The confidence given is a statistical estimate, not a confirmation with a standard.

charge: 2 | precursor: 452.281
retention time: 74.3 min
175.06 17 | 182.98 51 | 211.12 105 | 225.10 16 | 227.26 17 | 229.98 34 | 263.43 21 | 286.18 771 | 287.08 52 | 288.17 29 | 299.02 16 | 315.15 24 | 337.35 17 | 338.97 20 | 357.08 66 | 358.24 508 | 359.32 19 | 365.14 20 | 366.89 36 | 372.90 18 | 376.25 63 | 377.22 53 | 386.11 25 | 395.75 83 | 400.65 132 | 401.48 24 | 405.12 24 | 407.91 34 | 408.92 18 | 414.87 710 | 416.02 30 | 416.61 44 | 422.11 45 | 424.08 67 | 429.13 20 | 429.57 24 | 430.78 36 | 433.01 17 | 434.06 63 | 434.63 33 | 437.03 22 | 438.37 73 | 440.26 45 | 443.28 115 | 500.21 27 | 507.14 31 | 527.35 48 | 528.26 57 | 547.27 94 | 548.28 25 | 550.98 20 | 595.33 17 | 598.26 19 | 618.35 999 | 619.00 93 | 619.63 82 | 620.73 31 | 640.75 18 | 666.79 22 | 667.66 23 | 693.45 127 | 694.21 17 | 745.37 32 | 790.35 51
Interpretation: (tmt)-FGLAPLG
Est. probability: 85%
Competing matches: none in contention
PTMs: a TMT 6/10/11-plex tag on the N-terminus
Formula: C41[13C]4H71N8[15N]O10
Backbone bonds with an ion: 3 of 6
Measured neutral mass: 902.547 Da
Peaks accounted for:
175.06 17 (?) | 182.98 51 (?) | 211.12 105 (?) | 225.10 16 (?) | 227.26 17 (?) | 229.98 34 (?) | 263.43 21 (?) | 286.18 771 (y(3)) | 287.08 52 (?) | 288.17 29 (?) | 299.02 16 (?) | 315.15 24 (?) | 337.35 17 (?) | 338.97 20 (?) | 357.08 66 (?) | 358.24 508 (?) | 359.32 19 (?) | 365.14 20 (?) | 366.89 36 (?) | 372.90 18 (?) | 376.25 63 (?) | 377.22 53 (b(1)) | 386.11 25 (?) | 395.75 83 (?) | 400.65 132 (?) | 401.48 24 (?) | 405.12 24 (?) | 407.91 34 (?) | 408.92 18 (?) | 414.87 710 (?) | 416.02 30 (?) | 416.61 44 (?) | 422.11 45 (?) | 424.08 67 (?) | 429.13 20 (?) | 429.57 24 (?) | 430.78 36 (?) | 433.01 17 (?) | 434.06 63 (?) | 434.63 33 (?) | 437.03 22 (?) | 438.37 73 (?) | 440.26 45 (?) | 443.28 115 (prec-18^2) | 500.21 27 (?) | 507.14 31 (?) | 527.35 48 (y(6)) | 528.26 57 (?) | 547.27 94 (b(3)) | 548.28 25 (b(3) 13C) | 550.98 20 (?) | 595.33 17 (?) | 598.26 19 (?) | 618.35 999 (b(4)) | 619.00 93 (?) | 619.63 82 (?) | 620.73 31 (?) | 640.75 18 (?) | 666.79 22 (?) | 667.66 23 (?) | 693.45 127 (?) | 694.21 17 (?) | 745.37 32 (?) | 790.35 51 (?)

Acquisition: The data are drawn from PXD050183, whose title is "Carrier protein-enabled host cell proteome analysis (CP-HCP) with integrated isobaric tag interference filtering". This sample is of Escherichia coli origin. Digestion: trypsin. Precursors were fragmented using CID; instrument: Orbitrap Fusion. Expect fragment mass errors of up to 0.5 m/z.